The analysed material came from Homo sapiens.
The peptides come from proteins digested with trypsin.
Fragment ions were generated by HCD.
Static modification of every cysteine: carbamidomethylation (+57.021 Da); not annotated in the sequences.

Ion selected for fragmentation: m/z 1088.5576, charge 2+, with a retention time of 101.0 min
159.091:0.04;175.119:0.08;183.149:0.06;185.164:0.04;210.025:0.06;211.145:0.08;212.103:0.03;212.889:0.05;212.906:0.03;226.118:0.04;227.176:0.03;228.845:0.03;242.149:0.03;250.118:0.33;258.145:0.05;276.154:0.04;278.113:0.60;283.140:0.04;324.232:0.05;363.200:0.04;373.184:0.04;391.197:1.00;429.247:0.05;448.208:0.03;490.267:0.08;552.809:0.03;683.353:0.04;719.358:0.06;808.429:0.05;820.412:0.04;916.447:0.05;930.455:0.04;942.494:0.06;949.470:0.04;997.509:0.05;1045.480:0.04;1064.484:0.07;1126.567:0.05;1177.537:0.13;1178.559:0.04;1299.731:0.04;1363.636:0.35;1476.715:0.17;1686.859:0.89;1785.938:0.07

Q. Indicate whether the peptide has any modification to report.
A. Yes, it is modified: deamidation on N10.

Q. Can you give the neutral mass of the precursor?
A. From (m/z − 1.00728) × 2 we get 2175.101 Da.

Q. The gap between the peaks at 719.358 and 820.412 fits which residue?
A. Between the peaks lies a gap of 101.054, matching threonine (T), for which the residue mass is 101.048.

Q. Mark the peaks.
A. {"y2": 276.154, "y4": 448.208, "y7": 719.358, "y8": 820.412, "y10": 1064.484, "y12": 1363.636, "y13": 1476.715, "y15": 1686.859, "b2": 278.113, "b3": 391.197, "b4": 490.267, "b16": 1785.938, "y2-H2O": 258.145, "b3-H2O": 373.184, "a2": 250.118, "a3": 363.200, "int PI-CO": 183.149, "int PI": 211.145, "int IL": 227.176, "imm. W": 159.091}

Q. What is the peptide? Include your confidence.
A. NYIVPILWLN[Deamidated]ETGTIGDEK [confident, 99%]

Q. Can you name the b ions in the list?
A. b2, b3, b4 and b16.

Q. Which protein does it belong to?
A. Platelet glycoprotein 4 (CD36, P16671), residues 408 to 426.

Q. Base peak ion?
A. m/z 391.197 = b3; the first 3 residues (NYI), charge 1+.